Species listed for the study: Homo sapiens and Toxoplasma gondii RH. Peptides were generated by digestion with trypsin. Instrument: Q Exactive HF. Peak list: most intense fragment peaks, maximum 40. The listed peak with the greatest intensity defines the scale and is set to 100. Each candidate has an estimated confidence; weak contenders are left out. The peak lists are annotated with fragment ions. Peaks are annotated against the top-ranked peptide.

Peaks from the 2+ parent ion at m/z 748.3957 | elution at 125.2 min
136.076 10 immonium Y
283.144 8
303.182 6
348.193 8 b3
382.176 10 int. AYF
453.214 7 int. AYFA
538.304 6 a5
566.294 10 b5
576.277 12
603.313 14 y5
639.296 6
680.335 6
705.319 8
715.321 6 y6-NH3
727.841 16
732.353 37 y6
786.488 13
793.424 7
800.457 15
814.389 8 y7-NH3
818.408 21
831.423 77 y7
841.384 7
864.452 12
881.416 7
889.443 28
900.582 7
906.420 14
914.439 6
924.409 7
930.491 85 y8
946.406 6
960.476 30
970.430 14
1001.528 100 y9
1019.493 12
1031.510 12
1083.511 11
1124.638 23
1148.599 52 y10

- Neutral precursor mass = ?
  1494.777 Da; that is (m/z − 1.00728) times 2.

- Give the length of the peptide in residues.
  A total of 13 residues.

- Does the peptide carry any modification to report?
  No, nothing to report.

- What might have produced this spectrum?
  LAYFAVVENENVK
Probability correct: 99%
Close rivals: nothing close
Apparently also in the isolation window: TVHTGPSIAC(+57.02)STAAALEWNEK (3+), giving y4 576.28, b7 680.34, y5 705.32, b8 793.42, y6 818.41, y7 889.44, y8 960.48